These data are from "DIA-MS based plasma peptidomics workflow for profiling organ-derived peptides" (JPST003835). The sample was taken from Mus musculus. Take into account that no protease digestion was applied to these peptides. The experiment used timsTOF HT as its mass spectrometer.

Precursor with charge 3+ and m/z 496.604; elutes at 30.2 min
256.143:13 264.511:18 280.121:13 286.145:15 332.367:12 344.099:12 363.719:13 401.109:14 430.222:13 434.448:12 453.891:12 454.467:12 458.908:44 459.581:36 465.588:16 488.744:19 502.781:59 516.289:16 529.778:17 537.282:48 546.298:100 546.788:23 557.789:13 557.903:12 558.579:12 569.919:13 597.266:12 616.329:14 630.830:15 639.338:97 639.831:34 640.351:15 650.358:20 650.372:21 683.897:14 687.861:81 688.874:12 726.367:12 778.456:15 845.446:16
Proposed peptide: LPWSPEKINTRF
Probability: 0.99
Formula: C70H106N18O18
Calculated monoisotopic mass: 1486.7932 Da
Bonds covered: 7 of 11
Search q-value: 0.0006
Species: Mus musculus
Neutral mass: 1486.790 Da
Stretches of unproven order: P5-E6, N9-F12
Annotation:
537.282 → y4
650.358 → y5
778.456 → y6
502.781 → y8++
546.298 → y9++
639.338 → y10++
687.861 → y11++
458.908 → y11+++
630.830 → y10-NH3++
597.266 → internal-PWSPE